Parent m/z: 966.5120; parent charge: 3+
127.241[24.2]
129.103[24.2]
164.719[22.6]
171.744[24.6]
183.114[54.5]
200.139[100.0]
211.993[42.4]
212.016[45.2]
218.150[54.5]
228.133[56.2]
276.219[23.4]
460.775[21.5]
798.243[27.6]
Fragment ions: 218.150 (y2 +AK); 228.133 (b2 +QV); 129.103 (y1-H2O); 200.139 (a2)
Matches: {"QVANQELVTTSELGDKIGNENAAALIAK": "about even"}
Neutral mass: 2896.514 Da

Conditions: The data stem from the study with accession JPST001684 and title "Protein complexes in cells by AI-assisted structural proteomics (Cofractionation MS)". Species of origin: Bacillus subtilis subsp. subtilis str. 168. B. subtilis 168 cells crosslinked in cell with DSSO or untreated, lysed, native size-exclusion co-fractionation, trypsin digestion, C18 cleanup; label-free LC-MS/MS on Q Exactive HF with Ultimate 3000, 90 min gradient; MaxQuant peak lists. The enzyme used for digestion was trypsin.